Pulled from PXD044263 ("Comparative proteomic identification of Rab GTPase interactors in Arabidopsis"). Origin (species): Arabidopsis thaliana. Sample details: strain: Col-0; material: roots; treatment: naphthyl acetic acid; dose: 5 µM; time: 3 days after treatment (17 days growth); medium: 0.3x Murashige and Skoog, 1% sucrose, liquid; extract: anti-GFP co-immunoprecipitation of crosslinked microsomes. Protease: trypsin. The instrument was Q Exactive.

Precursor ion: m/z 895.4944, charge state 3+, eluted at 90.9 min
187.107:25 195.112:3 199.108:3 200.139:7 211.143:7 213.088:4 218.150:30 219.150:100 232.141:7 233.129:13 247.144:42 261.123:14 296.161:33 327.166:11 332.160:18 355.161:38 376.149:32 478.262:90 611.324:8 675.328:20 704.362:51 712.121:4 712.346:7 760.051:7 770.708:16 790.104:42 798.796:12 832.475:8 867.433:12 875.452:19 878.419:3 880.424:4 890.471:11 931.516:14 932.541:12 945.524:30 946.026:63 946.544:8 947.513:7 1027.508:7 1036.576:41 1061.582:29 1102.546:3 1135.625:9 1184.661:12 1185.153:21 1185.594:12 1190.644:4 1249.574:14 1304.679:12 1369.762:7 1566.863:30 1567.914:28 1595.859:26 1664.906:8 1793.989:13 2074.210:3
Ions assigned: 200.139 -> y2-H2O, 218.150 -> y2, 219.150 -> a2, 247.144 -> b2, 296.161 -> int PPT, 332.160 -> int PYA, 478.262 -> y4, 704.362 -> y6, 867.433 -> y7, 931.516 -> y15++, 1036.576 -> y17++, 1135.625 -> y19++
Potential peptides:
#1 FVAPPTPLILQLREELYPEPYAK	90%
Mods: none | Elemental formula: C129H198N28O34 | Calculated mass: 2683.4625 Da | Precursor mass error: -0.4 ppm | Measured neutral mass: 2683.461 Da | Residues the ladder does not order: F1-V2, A3-P4, P5-T6, P7-L8, I9-L16, P18-E19, P20-Y21, A22-K23